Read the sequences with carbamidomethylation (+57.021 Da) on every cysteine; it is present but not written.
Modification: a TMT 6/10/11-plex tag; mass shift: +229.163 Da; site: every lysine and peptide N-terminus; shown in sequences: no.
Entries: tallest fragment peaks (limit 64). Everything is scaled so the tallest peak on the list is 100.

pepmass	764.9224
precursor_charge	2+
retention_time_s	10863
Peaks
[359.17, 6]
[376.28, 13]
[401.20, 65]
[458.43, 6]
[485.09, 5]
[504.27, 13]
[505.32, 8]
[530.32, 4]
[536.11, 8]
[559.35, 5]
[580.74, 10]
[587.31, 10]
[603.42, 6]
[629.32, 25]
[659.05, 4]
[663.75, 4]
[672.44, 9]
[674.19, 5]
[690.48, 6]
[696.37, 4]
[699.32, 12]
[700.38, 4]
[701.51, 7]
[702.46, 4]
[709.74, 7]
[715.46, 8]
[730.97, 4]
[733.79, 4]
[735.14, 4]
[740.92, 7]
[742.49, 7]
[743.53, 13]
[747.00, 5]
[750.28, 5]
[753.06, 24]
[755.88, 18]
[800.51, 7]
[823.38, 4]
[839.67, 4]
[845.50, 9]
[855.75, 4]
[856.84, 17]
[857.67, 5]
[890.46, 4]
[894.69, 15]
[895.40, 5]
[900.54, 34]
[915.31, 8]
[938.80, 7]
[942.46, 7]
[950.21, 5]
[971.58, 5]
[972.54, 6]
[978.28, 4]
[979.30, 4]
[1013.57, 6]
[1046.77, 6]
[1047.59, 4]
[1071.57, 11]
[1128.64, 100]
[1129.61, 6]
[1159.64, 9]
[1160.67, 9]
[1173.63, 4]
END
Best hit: EVTILDLDPER
Posterior probability: 0.98
Competing matches: none
Mods: only the fixed ones | Molecular formula: C64[13C]4H114N15[15N]O23 | Precursor mass error: -2.9 ppm | Measured neutral mass: 1527.830 Da | Order not shown by the fragments: L5-D6, P9-R11
Interpreted peaks: {"359.17": "b1", "401.20": "y3", "458.43": "b2", "559.35": "b3", "629.32": "y5", "672.44": "b4", "755.88": "parent-H2O^2", "900.54": "b6", "1013.57": "b7", "1071.57": "y9", "1128.64": "b8", "1129.61": "b8 iso1"}

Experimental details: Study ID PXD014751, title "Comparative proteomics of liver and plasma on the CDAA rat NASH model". The material is from Rattus norvegicus. Sample details: strain: Han Wistar (RjHan:WI); time: 12 weeks on diet; diet: CDAA and CSAA animals mixed in one TMT plex. Enzymatic digestion was performed using trypsin. Tandem mass spectra were obtained on Orbitrap Fusion Lumos by means of CID fragmentation. The fragment scans are low resolution (about ±0.5 m/z).